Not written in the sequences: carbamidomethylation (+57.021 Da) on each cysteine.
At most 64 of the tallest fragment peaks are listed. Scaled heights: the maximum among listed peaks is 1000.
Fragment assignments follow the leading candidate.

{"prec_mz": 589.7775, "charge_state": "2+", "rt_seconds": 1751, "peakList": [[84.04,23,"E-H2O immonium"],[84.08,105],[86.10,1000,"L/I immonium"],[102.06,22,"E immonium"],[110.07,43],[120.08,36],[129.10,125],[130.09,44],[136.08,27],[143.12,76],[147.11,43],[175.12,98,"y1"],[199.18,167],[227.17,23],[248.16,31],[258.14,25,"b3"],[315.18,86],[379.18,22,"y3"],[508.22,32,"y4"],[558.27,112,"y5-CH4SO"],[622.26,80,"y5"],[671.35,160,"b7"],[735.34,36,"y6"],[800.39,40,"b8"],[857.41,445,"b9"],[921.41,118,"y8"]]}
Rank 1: SGIGELNEGM[Oxidation]R - secure, 99%
PTMs: oxidation on M10; Formula: C46H79N15O19S; Theoretical neutral mass: 1177.5397 Da; Precursor mass error: +0.6 ppm; Share of listed intensity explained: 73%; Bonds covered: 7 of 10; Precursor neutral mass: 1177.540 Da

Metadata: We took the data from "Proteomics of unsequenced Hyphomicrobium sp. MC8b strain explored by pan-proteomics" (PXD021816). Sample source (organism): Hyphomicrobium sp. MC8b. The sample: strain: MC8b; material: cells; medium: mineral minimal medium; time: exponential phase; genome: PRJEB40967. The proteins had been digested by trypsin. Tandem mass spectra were obtained on Q Exactive HF.